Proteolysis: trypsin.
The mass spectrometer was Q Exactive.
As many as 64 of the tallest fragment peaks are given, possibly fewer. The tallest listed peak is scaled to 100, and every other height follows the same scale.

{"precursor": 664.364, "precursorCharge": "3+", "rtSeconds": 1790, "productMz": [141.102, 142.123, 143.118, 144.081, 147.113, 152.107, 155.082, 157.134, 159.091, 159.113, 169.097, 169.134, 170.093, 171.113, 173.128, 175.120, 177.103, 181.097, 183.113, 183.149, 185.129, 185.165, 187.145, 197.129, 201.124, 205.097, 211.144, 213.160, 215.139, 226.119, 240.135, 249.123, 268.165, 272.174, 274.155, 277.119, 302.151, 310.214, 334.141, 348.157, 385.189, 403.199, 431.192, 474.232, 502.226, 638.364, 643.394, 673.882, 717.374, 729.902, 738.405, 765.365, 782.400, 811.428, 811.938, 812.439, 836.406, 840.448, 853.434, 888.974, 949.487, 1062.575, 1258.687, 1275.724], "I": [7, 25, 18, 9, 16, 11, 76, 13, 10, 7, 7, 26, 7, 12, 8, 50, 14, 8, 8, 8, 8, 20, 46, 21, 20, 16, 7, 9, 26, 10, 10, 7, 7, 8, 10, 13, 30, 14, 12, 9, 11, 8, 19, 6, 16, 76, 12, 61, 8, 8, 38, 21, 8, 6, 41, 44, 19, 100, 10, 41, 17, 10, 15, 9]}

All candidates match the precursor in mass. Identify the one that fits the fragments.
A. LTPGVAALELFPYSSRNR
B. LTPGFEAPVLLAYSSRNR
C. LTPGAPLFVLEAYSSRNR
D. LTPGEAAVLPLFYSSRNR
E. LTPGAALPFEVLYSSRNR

Result: B, LTPGFEAPVLLAYSSRNR.

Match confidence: 99%
Explained peaks: y15++ = 840.448 | y11++ = 638.364 | internal-PG = 155.082 | y12++ = 673.882 | y1 = 175.120 | a2 = 187.145 | y14++ iso1 = 812.439 | y16++ = 888.974 | y14++ = 811.938 | y13++ = 738.405 | internal-PGF = 302.151 | b2 = 215.139 | b2-H2O = 197.129 | y6-NH3 = 765.365 | internal-VL-CO = 185.165 | y7-NH3 = 836.406 | internal-PGFE = 431.192 | y8-NH3 = 949.487 | internal-GF = 205.097 | y11-NH3 = 1258.687 | internal-GF-CO = 177.103 | internal-PVL = 310.214 | internal-FE = 277.119 | internal-LA-CO = 157.134 | internal-GFE = 334.141 | y9-NH3 = 1062.575 | y7 = 853.434 | internal-VL = 213.160 | y11 = 1275.724 | internal-FEA = 348.157 | internal-TPGF = 403.199 | y6 = 782.400 | internal-LA = 185.129 | internal-FE-CO = 249.123 | internal-APV = 268.165 | internal-AP-CO = 141.102 | internal-AP = 169.097